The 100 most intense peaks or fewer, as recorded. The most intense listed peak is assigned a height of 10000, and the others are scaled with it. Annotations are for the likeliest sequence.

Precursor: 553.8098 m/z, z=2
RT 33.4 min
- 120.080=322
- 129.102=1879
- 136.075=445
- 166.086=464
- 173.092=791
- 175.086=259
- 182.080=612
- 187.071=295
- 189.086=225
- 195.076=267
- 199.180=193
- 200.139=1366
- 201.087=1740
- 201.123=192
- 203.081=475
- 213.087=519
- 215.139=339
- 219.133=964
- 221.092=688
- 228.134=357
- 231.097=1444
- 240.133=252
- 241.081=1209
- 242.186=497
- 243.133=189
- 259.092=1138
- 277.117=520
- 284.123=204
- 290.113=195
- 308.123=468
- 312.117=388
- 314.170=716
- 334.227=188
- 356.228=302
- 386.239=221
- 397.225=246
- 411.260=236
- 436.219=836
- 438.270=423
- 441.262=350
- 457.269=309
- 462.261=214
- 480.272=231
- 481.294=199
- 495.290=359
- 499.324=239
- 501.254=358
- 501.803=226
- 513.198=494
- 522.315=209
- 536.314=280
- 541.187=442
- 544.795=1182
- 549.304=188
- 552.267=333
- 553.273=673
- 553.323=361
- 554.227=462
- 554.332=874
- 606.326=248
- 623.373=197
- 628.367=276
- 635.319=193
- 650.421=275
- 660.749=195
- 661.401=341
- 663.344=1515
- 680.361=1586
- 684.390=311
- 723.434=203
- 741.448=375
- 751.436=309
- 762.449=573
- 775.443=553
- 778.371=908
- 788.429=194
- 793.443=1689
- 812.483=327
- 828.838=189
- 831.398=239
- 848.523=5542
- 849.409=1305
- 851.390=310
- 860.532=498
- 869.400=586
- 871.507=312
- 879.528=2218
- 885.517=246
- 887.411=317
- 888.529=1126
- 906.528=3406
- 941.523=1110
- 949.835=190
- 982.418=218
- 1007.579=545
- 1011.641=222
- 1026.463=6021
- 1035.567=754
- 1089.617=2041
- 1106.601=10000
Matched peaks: {"166.086": "y1+ +F", "680.361": "y5+", "793.443": "y6+ +L", "397.225": "y6++", "906.528": "y7+ +I", "1035.567": "y8+ +E", "201.087": "b2+ +AE", "314.170": "b3+ +I", "684.390": "b6+ +LKE", "812.483": "b7+ +K", "941.523": "b8+ +E", "277.117": "y2-H2O+", "462.261": "b8-H2O++", "173.092": "a2+", "544.795": "prec-H2O++", "1106.601": "prec+", "386.239": "int(KEK)", "499.324": "int(LKEK)", "120.080": "imm(F)"}
Peptide call: AEILKEKEF
P(correct): 0.99
Error: +2.8 ppm | Explained intensity: 33% | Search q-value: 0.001 | Protein: Centrosome-associated protein 350 (CEP350, Q5VT06) | Residues: 1009-1017 | Species: Homo sapiens

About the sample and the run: Source organism: Homo sapiens. The sample: strain: C8166; material: T cell line cells; treatment: HIV-1 IIIB infection; extract: HLA class I-bound peptides (W6/32 immunoprecipitation). Undigested sample; no protease applied. Acquisition instrument: Orbitrap Fusion Lumos.